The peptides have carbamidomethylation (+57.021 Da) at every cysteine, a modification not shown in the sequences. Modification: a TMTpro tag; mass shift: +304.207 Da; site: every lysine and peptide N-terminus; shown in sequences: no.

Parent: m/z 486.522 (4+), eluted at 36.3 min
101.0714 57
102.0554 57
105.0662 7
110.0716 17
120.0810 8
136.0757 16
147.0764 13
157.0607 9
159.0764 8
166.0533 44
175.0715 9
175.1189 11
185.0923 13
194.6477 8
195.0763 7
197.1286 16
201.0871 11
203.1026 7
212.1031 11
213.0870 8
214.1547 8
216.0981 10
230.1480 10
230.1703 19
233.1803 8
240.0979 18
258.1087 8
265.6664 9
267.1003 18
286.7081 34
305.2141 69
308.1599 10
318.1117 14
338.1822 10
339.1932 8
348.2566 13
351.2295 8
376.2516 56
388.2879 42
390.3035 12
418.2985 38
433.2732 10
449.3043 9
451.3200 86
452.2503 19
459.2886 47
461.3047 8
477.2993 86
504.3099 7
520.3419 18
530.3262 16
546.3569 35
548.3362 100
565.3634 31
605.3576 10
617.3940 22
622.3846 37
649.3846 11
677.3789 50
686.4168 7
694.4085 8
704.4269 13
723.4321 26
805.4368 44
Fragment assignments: 451.3200 y(1), 565.3634 y(2), 622.3846 y(3), 723.4321 y(4), 376.2516 b(1), 477.2993 b(2), 548.3362 b(3), 677.3789 b(4), 805.4368 b(5), 605.3576 y(3)-NH3, 459.2886 b(2)-H2O, 530.3262 b(3)-H2O, 348.2566 a(1), 449.3043 a(2), 520.3419 a(3), 649.3846 a(4), 147.0764 SS-CO internal, 157.0607 SS-H2O internal, 159.0764 TG internal, 175.0715 SS internal, 201.0871 AE internal, 216.0981 SQ internal, 240.0979 EQ-H2O internal, 258.1087 EQ internal, 101.0714 Imm-Q, 102.0554 Imm-E, 305.2141 whole tag
Suggested sequence: ATAEQISSQTGNK
Probability: 0.99
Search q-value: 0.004; Organism: Homo sapiens

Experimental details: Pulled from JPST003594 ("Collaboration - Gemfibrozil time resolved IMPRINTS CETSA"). Organism of origin: Homo sapiens. The sample: strain: PC3; fraction: 8. Proteins were cut into peptides with trypsin. Tandem mass spectra were obtained on Q Exactive by means of HCD fragmentation.